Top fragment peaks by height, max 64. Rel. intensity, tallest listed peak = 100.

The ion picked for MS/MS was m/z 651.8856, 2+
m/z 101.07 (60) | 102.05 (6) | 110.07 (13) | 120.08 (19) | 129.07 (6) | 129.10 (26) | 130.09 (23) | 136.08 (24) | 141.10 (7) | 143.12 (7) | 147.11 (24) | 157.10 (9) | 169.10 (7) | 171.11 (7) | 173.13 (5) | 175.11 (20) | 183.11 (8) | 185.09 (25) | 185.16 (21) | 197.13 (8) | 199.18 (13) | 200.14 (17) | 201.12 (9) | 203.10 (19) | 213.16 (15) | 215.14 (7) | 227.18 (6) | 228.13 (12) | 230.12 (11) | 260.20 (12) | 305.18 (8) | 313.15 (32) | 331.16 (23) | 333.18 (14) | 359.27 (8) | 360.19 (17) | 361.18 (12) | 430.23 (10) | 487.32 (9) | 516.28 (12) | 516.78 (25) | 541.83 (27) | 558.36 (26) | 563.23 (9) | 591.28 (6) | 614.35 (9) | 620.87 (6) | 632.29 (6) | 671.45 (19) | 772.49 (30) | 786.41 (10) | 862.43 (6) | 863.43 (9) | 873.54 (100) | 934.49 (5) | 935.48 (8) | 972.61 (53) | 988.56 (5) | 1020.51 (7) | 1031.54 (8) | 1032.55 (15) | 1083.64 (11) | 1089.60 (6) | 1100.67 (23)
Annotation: 101.07 is imm(Q), 129.10 is y1-H2O, 130.09 is y1-NH3, 147.11 is y1, 173.13 is int. VT-CO, 175.11 is a2, 183.11 is int. VT-H2O, 185.09 is b2-H2O, 185.16 is int. VL-CO, 197.13 is int. TL-H2O, 200.14 is int. QV-CO, 201.12 is int. VT, 203.10 is b2, 213.16 is int. VL, 215.14 is int. TL, 228.13 is int. QV, 230.12 is int. TQ, 260.20 is y2, 313.15 is b3-H2O, 331.16 is b3, 359.27 is y3, 430.23 is b4, 487.32 is y4, 541.83 is y10-H2O(2+), 558.36 is y5, 671.45 is y6, 772.49 is y7, 873.54 is y8, 972.61 is y9, 1083.64 is y10-NH3, 1100.67 is y10
Top hit: TTQVTTLAQVLK
Confidence in the match: 0.99
Modified residues: none | Formula: C57H103N15O19 | Mass error: +0.9 ppm | Bond coverage: 10 of 11 | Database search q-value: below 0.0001 | Neutral mass: 1301.757 Da

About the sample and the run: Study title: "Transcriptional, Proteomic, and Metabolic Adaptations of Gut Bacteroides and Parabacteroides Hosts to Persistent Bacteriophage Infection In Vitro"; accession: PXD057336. Enzyme used for proteolysis: trypsin. Instrument = Orbitrap Exploris 480; fragmentation = HCD.